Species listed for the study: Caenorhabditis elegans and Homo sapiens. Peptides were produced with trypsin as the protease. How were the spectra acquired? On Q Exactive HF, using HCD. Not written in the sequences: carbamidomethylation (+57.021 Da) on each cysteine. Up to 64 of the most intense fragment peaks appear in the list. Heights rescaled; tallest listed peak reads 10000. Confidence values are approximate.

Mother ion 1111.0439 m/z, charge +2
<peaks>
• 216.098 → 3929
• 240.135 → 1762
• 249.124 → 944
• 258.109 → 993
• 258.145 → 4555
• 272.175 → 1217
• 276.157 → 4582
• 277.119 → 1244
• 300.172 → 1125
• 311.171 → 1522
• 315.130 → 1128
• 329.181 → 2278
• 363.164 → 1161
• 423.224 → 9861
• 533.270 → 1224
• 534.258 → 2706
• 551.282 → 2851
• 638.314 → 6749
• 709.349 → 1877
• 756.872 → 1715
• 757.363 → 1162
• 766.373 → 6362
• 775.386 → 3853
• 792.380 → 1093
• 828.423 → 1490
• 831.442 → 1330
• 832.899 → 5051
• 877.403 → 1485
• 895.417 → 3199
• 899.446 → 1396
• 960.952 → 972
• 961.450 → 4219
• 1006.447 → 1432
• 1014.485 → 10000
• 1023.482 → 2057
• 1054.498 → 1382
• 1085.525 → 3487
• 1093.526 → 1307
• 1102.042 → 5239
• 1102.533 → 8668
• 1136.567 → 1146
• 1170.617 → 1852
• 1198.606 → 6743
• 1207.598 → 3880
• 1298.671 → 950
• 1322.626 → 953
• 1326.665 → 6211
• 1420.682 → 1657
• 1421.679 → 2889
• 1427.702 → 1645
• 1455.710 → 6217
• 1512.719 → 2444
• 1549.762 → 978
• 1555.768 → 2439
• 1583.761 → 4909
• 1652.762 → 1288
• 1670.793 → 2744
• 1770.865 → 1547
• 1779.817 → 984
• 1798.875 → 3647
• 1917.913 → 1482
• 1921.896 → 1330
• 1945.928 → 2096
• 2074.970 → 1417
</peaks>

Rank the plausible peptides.
1) LSQLDDRADALQEGASQFEK, 0.99

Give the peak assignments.
276.157  y2
423.224  y3
551.282  y4
638.314  y5
709.349  y6
766.373  y7
895.417  y8
1023.482  y9
1136.567  y10
1207.598  y11
1322.626  y12
1549.762  y14
775.386  y14^2
832.899  y15^2
1779.817  y16
1054.498  y19^2
329.181  b3
828.423  b7
1014.485  b9
1085.525  b10
1198.606  b11
1326.665  b12
1455.710  b13
1512.719  b14
756.872  b14^2
1583.761  b15
792.380  b15^2
1670.793  b16
1798.875  b17
1945.928  b18
2074.970  b19
258.145  y2-H2O
533.270  y4-H2O
534.258  y4-NH3
877.403  y8-H2O
1006.447  y9-NH3
311.171  b3-H2O
1170.617  a11
1298.671  a12
1555.768  a15
1770.865  a17
1102.042  prec-H2O^2
1102.533  prec-NH3^2
216.098  SQ internal
249.124  FE-CO internal
258.109  QE internal
277.119  FE internal
315.130  QEG internal
363.164  SQF internal

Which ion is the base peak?
m/z 1014.485 is b9: the first 9 residues (LSQLDDRAD), charge 1+.

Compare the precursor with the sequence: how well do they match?
The error is +3.3 ppm relative to the theoretical m/z of 1111.0402.

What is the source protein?
Synaptobrevin-1 (snb-1, O02495, Caenorhabditis elegans), residues 52 to 71.

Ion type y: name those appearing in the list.
y2, y3, y4, y5, y6, y7, y8, y9, y10, y11, y12, y14, y15, y16 and y19.